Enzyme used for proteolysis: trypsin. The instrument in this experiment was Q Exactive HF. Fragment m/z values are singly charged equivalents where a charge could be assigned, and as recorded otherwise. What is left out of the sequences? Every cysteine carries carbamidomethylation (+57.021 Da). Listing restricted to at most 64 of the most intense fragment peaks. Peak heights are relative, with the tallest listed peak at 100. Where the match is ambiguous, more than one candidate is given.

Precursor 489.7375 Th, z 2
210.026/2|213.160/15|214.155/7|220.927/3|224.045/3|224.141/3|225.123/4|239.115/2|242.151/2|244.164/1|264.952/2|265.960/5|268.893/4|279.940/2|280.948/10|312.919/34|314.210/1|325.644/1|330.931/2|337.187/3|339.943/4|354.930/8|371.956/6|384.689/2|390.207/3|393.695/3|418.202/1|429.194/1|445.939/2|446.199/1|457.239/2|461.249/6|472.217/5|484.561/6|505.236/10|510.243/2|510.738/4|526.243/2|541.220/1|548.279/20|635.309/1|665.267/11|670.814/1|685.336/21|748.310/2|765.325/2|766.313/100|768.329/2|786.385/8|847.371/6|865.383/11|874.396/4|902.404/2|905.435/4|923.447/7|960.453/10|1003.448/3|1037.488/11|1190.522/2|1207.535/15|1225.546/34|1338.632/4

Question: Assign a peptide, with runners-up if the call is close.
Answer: IVTCSQDR
Reliability: 0.99
Competing matches: none in contention

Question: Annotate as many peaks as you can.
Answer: b2+ (213.16) | b3+ (314.21) | y3+ (418.20) | y4+ (505.24) | y5+ (665.27) | y6-H2O+ (748.31) | y6+ (766.31) | y7-H2O+ (847.37) | y7+ (865.38)